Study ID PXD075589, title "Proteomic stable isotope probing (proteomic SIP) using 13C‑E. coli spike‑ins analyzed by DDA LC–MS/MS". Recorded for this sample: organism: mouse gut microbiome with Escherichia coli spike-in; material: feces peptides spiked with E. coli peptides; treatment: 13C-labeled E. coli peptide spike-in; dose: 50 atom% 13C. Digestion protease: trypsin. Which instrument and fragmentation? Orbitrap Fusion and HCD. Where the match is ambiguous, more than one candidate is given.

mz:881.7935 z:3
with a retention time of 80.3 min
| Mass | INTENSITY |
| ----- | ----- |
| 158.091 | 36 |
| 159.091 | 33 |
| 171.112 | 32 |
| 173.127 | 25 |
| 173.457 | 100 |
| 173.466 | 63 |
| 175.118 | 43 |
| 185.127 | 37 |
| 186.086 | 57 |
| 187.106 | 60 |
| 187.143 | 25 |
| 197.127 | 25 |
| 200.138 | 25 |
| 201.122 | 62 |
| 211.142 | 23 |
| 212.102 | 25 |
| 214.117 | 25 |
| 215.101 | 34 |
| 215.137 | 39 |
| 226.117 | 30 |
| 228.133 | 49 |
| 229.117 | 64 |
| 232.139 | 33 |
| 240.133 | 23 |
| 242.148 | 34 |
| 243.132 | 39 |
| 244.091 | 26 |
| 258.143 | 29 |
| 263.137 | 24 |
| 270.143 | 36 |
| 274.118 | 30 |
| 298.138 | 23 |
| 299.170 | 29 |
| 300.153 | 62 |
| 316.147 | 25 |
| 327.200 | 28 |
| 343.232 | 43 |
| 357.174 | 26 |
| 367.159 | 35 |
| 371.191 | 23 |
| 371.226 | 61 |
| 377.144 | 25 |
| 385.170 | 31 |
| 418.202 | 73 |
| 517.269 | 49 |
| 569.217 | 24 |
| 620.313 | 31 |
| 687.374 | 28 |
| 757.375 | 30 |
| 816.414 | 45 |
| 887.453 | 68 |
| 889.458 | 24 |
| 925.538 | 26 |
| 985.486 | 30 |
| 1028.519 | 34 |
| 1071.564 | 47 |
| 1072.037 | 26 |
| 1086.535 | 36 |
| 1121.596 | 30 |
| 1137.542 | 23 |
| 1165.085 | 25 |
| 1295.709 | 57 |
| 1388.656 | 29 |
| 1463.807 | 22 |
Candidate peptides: {"VTGIPTYLENDANLAALAEAVVGEGR": "90%"}
PTMs: none | Chemical formula: C115H187N31O40 | Calculated mass: 2642.3552 Da | Explained intensity: 38% | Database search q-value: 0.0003 | Order taken from the database: V1-T2, P5-N13, L14-A15, A16-L17, A20-V21, G23-E24
Interpreted peaks:
158.09 → y1-NH3+
173.13 → a2+
175.12 → y1+
201.12 → b2+
232.14 → y2+
240.13 → b3-H2O+
244.09 → internal-GEG
258.14 → b3+
299.17 → internal-ANL
300.15 → internal-EAV
327.20 → internal-AALA
343.23 → a4+
357.17 → internal-LEN
371.19 → internal-AEAV
371.23 → b4+
418.20 → y4+
517.27 → y5+
687.37 → y7+
816.41 → y8+
887.45 → y9+
1071.56 → y11+
1388.66 → b13+